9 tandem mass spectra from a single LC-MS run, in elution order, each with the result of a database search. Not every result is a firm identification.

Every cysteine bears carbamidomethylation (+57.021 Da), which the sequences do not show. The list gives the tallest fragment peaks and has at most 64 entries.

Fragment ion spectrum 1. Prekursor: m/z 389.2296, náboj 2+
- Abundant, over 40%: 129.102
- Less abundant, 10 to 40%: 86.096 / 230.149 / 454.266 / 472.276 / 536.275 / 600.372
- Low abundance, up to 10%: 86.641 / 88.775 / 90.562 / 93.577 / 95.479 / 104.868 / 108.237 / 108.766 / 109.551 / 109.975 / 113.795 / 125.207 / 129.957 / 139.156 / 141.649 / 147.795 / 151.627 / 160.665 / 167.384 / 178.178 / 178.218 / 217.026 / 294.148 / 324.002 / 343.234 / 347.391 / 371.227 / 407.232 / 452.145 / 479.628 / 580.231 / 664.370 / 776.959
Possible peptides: not identified

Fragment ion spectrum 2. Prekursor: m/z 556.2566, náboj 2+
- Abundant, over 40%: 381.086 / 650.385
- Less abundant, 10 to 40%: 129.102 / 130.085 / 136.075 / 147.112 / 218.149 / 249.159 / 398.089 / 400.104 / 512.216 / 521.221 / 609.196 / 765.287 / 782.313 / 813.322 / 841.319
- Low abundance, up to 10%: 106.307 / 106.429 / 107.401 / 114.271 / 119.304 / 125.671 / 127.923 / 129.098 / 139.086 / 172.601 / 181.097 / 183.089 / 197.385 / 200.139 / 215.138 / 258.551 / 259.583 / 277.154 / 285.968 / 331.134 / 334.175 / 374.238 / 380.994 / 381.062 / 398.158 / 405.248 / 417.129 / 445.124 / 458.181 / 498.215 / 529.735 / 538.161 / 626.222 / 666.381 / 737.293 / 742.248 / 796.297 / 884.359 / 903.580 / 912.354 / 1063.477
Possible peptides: unknown

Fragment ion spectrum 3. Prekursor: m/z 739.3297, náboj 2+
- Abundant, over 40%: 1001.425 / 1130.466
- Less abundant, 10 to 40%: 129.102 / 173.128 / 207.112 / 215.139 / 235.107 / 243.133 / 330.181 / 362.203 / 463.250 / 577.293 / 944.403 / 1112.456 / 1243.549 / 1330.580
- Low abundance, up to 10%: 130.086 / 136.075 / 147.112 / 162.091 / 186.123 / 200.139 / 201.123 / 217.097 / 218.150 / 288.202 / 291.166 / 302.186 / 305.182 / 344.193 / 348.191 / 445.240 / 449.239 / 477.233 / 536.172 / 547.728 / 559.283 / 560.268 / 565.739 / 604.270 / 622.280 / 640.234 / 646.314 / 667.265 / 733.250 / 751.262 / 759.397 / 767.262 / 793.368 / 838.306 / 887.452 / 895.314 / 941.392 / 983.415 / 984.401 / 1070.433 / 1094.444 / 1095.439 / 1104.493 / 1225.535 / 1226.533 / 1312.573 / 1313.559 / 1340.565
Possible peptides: no peptide assigned

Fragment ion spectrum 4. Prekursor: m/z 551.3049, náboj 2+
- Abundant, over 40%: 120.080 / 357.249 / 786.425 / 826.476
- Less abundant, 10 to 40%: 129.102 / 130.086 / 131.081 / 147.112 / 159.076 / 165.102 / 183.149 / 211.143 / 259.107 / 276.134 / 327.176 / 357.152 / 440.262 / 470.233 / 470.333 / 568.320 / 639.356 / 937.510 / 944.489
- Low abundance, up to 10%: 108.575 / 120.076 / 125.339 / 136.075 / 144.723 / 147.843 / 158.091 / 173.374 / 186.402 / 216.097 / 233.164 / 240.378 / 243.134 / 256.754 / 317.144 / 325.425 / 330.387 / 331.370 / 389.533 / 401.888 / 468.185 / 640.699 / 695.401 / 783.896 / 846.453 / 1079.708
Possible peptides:
- FQNNQLPIK (80%)
Peak annotations: imm F (120.080) | y1-H2O (129.102) | y1-NH3 (130.086) | y1 (147.112) | internal-LP-CO (183.149) | internal-LP (211.143) | b2-NH3 (259.107) | b2 (276.134) | internal-QNN (357.152) | y3 (357.249) | internal-NNQL (470.233) | y4 (470.333) | y6-NH3 (695.401) | y7 (826.476) | y8-NH3 (937.510)

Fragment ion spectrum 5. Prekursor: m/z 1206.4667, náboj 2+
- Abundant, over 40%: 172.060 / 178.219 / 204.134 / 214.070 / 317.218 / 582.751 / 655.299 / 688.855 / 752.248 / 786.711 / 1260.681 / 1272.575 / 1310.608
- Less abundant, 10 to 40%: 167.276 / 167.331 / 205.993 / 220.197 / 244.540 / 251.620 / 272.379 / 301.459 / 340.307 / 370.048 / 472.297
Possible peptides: unknown

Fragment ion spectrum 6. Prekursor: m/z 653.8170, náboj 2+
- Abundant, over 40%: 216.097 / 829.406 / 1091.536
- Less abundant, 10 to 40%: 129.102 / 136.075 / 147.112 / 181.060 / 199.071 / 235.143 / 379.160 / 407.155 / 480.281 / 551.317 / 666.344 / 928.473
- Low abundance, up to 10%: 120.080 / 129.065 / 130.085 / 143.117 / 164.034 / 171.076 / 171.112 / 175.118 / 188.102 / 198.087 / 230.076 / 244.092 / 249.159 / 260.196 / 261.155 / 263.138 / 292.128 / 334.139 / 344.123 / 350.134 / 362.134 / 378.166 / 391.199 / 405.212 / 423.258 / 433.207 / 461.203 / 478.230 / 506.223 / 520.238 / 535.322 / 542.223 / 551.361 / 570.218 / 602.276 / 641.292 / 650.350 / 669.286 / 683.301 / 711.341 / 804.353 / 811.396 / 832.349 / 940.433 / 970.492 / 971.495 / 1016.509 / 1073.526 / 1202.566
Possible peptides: unassigned

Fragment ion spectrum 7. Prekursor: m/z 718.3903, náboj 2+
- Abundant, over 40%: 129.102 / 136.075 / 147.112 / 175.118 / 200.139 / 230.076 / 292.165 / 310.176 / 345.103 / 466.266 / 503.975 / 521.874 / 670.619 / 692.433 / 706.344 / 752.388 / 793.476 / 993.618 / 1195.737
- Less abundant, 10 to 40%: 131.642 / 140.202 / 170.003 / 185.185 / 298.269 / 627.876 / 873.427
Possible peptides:
- NDDVAKTLLGVYK (98%)
Chemical formula: C64H106N16O21
Order not shown by the fragments: N1-D2, V4-K6, G10-V11
Peak annotations: y1-H2O (129.102) | imm Y (136.075) | y1 (147.112) | b2 (230.076) | y2-H2O (292.165) | y2 (310.176) | b3 (345.103) | y4 (466.266) | y6 (692.433) | y7 (793.476)

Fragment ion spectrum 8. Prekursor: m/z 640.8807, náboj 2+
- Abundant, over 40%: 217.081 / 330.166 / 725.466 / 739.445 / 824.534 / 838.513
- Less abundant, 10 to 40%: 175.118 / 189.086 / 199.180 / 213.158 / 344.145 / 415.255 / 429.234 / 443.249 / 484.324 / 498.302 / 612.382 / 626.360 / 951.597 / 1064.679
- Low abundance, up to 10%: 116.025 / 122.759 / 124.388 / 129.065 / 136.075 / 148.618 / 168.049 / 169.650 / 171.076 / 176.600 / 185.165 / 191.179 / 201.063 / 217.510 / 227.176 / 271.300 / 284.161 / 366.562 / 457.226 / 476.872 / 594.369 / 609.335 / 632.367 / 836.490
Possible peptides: no confident match

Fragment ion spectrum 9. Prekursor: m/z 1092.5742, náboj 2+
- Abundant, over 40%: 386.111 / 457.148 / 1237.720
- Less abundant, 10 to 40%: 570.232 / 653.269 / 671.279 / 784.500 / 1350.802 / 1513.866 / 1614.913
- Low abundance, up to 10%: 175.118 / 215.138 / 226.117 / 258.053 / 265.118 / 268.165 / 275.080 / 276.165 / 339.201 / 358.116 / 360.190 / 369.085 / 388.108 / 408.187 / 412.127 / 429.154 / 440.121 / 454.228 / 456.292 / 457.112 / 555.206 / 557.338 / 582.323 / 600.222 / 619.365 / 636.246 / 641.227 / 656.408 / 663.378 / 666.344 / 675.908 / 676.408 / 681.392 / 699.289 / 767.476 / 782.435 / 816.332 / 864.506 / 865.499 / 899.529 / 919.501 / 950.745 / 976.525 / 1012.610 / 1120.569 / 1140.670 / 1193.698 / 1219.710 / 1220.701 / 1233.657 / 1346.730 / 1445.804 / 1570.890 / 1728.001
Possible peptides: no reliable match

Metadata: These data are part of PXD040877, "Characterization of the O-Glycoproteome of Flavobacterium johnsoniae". The sample was obtained from Flavobacterium johnsoniae UW101. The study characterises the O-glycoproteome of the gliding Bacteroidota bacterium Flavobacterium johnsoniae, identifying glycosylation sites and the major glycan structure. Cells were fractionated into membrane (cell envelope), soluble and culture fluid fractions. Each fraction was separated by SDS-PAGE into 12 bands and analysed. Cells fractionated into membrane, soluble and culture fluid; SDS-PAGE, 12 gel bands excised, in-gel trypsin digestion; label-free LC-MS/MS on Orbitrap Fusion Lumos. Conditions of this sample: strain: UW101; extract: SDS-PAGE gel bands, trypsin digest. The digesting enzyme was trypsin. The spectra were recorded on Orbitrap Fusion Lumos.